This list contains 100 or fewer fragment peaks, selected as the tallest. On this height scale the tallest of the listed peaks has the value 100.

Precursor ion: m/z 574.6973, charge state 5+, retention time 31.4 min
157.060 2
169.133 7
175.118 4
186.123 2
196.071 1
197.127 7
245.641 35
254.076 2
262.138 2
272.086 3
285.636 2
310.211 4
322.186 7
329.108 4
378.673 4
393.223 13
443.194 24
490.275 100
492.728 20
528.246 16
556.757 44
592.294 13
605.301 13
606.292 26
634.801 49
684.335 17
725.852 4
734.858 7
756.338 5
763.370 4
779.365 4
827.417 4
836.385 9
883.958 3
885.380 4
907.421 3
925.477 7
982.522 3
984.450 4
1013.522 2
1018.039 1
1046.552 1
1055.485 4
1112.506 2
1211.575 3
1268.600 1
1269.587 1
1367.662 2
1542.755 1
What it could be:
* AFERDHEVAGVGVTGKPVIAGSSDPAFR [high, 99%]
Mods: none | Backbone bonds with an ion: 20 of 27 | Protein match: OsmC-like protein (MSMEG_0552, A0QPX5) | Residues the ladder does not order: A1-H6, P17-V18
Identified fragments:
mz,ion
175.118,y_1
322.186,y_2
393.223,y_3
490.275,y_4
245.641,y_4++
605.301,y_5
779.365,y_7
836.385,y_8
907.421,y_9
756.338,b_6
378.673,b_6++
885.380,b_7
443.194,b_7++
984.450,b_8
492.728,b_8++
1055.485,b_9
528.246,b_9++
1112.506,b_10
556.757,b_10++
1211.575,b_11
606.292,b_11++
1268.600,b_12
634.801,b_12++
1367.662,b_13
684.335,b_13++
734.858,b_14++
763.370,b_15++
827.417,b_16++
925.477,b_18++
725.852,b_14-H2O++
169.133,int. PV-CO
186.123,int. GK
197.127,int. PV
310.211,int. PVI

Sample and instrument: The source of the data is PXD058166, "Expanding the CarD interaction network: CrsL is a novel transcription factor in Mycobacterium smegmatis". Origin (species): Mycolicibacterium smegmatis. Conditions of this sample: material: cells; genotype: CarD-FLAG; treatment: anhydrotetracycline induction; dose: 1 ng/mL anhydrotetracycline; time: stationary phase (24 h); medium: Middlebrook 7H9 with 0.2% glycerol and 0.05% Tween 80; extract: anti-FLAG immunoprecipitation eluate. The sample was digested using trypsin. These are HCD spectra acquired on Orbitrap Fusion Lumos.